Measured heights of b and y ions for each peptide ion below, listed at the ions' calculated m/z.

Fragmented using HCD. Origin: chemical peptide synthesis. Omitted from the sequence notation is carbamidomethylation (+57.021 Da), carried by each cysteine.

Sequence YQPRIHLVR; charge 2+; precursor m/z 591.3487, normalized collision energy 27
<pre>
175.119 : 1.000 <y1>
292.129 : 0.400 <b2>
398.217 : 0.060 <b6++>
445.788 : 0.390 <y7++>
454.759 : 0.150 <b7++>
504.293 : 0.140 <b8++>
524.330 : 0.050 <y4>
545.283 : 0.050 <b4>
637.414 : 0.100 <y5>
795.426 : 0.080 <b6>
890.568 : 0.090 <y7>
908.510 : 0.160 <b7>
1007.578 : 0.820 <b8>
</pre>

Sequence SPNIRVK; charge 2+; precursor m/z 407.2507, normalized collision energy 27
<pre>
147.113 : 0.090 <y1>
185.092 : 0.130 <b2>
246.181 : 0.020 <y2>
284.664 : 0.020 <b5++>
299.135 : 0.020 <b3>
315.208 : 0.100 <y5++>
334.198 : 0.020 <b6++>
363.735 : 1.000 <y6++>
402.282 : 0.110 <y3>
412.219 : 0.010 <b4>
515.366 : 0.170 <y4>
568.320 : 0.050 <b5>
629.409 : 0.530 <y5>
667.389 : 0.040 <b6>
726.462 : 0.060 <y6>
</pre>

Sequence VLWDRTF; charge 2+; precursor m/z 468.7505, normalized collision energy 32
<pre>
213.160 : 0.070 <b2>
267.134 : 0.010 <y2>
423.235 : 0.120 <y3>
538.262 : 0.200 <y4>
724.341 : 1.000 <y5>
837.425 : 0.200 <y6>
</pre>

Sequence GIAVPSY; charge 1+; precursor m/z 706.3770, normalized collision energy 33
<pre>
171.113 : 0.240 <b2>
182.081 : 0.070 <y1>
242.150 : 0.150 <b3>
269.113 : 0.460 <y2>
438.271 : 0.110 <b5>
465.234 : 1.000 <y4>
525.303 : 0.040 <b6>
536.271 : 0.200 <y5>
</pre>

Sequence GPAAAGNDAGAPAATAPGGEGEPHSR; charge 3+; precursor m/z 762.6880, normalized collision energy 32
<pre>
155.081 : 0.090 <b2>
175.119 : 0.010 <y1>
226.119 : 0.100 <b3>
248.635 : 0.010 <y4++>
262.151 : 0.030 <y2>
297.156 : 0.090 <b4>
313.156 : 0.010 <y5++>
368.193 : 0.070 <b5>
399.210 : 0.010 <y3>
425.214 : 0.030 <b6>
434.699 : 0.020 <y8++>
463.210 : 0.020 <y9++>
496.263 : 0.230 <y4>
511.736 : 0.590 <y10++>
547.255 : 0.080 <y11++>
625.305 : 0.020 <y5>
654.284 : 0.040 <b8>
682.327 : 0.130 <y6>
717.342 : 0.050 <y15++>
725.321 : 0.030 <b9>
782.343 : 0.050 <b10>
811.369 : 0.030 <y7>
853.380 : 0.340 <b11>
868.391 : 0.070 <y8>
925.412 : 0.160 <y9>
1021.470 : 0.060 <b13>
1022.465 : 1.000 <y10>
1092.507 : 0.030 <b14>
1093.502 : 0.100 <y11>
1194.550 : 0.070 <y12>
1264.592 : 0.020 <b16>
1265.587 : 0.040 <y13>
1433.677 : 0.050 <y15>
</pre>

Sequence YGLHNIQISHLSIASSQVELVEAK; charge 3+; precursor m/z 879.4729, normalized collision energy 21
<pre>
347.193 : 0.053 <y3>
582.301 : 0.105 <b10++>
638.844 : 0.105 <b11++>
682.359 : 0.105 <b12++>
738.902 : 0.105 <b13++>
774.420 : 0.158 <b14++>
861.452 : 1.000 <b16++>
1002.547 : 0.053 <y9>
1089.579 : 0.105 <y10>
1145.613 : 0.053 <b21++>
1160.616 : 0.105 <y11>
1360.732 : 0.053 <y13>
</pre>

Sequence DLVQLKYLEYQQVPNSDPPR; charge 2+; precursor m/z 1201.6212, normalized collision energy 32
<pre>
175.119 : 0.090 <y1>
229.118 : 0.140 <b2>
328.187 : 0.120 <b3>
369.224 : 1.000 <y3>
456.245 : 0.150 <b4>
569.329 : 0.060 <b5>
782.379 : 0.260 <y7>
860.488 : 0.080 <b7>
881.448 : 0.070 <y8>
973.572 : 0.040 <b8>
1009.506 : 0.070 <y9>
1102.614 : 0.030 <b9>
1137.565 : 0.070 <y10>
1300.628 : 0.110 <y11>
1429.671 : 0.070 <y12>
1542.755 : 0.050 <y13>
1705.818 : 0.090 <y14>
1833.913 : 0.050 <y15>
</pre>